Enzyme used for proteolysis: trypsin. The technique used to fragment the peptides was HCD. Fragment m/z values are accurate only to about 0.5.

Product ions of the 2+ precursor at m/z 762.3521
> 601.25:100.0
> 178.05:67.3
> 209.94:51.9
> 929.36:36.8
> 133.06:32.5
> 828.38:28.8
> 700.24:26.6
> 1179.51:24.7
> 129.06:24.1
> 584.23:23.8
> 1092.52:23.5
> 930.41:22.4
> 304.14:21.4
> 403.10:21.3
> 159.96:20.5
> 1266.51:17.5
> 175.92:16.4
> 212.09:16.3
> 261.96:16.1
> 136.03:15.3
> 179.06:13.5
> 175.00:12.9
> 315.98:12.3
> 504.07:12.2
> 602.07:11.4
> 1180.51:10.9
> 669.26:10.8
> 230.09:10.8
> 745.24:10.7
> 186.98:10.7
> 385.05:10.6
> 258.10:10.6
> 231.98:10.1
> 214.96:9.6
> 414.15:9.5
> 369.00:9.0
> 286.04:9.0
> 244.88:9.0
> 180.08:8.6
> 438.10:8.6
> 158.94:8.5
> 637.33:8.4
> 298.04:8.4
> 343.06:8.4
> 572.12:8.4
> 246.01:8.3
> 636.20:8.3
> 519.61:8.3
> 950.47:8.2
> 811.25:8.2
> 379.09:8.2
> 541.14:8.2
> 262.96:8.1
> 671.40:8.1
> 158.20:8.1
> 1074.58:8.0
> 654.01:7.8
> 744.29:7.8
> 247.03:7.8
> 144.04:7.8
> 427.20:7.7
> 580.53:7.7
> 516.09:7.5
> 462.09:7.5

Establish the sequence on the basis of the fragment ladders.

For the precursor at m/z 762.3521 in charge state 2+, the neutral mass is 1522.690 Da.

y ions: C-terminus first, starting mass water plus a proton (19.018):
y1 175.00: +155.98 = R
y2 304.14: +129.14 = E
y4 504.07: +199.93 = a gap consistent with A + E, or L/I + S, or T + V
y5 601.25: +97.18 = P
y6 700.24: +98.99 = V
y7 828.38: +128.14 = K/Q
y8 929.36: +100.98 = T
y9 1092.52: +163.16 = Y
y10 1179.51: +86.99 = S
y11 1266.51: +87.00 = S
The gap from the last y ion to the whole peptide (MH+) is 257.19, which corresponds to a gap consistent with A + W, or C(+57.02) + P, or E + K/Q, or R + T

b series, read from the N-terminus, starting from a proton (1.007):
b(n) 129.06: +128.05 = a gap consistent with K/Q, or A + G
b(n) 258.10: +129.04 = E

Combined: [gap 128.05]ESSYT(K/Q)VP[gap 199.93]ER. These steps give only the mass of each gap.

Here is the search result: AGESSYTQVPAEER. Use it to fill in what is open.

- AG: calculated 128.059, observed 128.05
- AE: calculated 200.080, observed 199.93
Whole peptide: calculated 1522.690 Da, measured 1522.690.

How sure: 0.99
Peaks accounted for: 129.06 -> b2, 136.03 -> immonium Y, 175.00 -> y1, 230.09 -> a3, 258.10 -> b3, 304.14 -> y2, 414.15 -> b5-H2O, 504.07 -> y4, 584.23 -> y5-NH3, 601.25 -> y5, 602.07 -> y5 isotope, 700.24 -> y6, 828.38 -> y7, 929.36 -> y8, 930.41 -> y8 isotope, 1092.52 -> y9, 1179.51 -> y10, 1180.51 -> y10 isotope, 1266.51 -> y11